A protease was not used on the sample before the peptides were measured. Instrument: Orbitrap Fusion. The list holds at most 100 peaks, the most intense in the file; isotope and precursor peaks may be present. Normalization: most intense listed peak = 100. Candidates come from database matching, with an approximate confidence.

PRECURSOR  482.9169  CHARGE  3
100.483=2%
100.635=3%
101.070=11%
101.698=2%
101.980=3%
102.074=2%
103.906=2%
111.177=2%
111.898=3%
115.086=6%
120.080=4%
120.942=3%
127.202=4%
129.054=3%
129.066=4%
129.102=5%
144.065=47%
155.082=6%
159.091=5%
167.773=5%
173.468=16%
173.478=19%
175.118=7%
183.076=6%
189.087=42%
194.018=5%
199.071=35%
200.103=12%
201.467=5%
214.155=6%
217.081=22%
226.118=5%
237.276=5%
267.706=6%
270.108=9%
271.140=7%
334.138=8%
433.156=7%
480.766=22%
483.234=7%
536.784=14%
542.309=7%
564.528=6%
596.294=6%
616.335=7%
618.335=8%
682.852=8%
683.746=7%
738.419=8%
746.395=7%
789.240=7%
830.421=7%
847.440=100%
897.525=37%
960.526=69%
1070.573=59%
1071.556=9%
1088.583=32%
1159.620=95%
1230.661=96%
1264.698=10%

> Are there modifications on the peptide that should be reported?
Nope.

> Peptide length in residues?
12 residues long.

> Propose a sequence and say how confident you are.
DTAAQITQRKWE
Probability correct: 99%

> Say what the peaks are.
334.138 y2 +WE, 618.335 y4 +RK, 746.395 y5 +Q, 847.440 y6 +T, 960.526 y7 +I, 480.766 y7++, 1088.583 y8 +Q, 1159.620 y9 +A, 1230.661 y10 +A, 217.081 b2 +DT, 830.421 y6-NH3, 1070.573 y8-H2O, 1071.556 y8-NH3, 199.071 b2-H2O, 270.108 b3-H2O, 189.087 a2, 200.103 AQ internal, 271.140 AAQ internal, 101.070 Imm-Q, 159.091 Imm-W, 102.074 Imm-Q isotope

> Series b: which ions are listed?
b2.

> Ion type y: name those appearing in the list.
y2, y4, y5, y6, y7, y8, y9 and y10.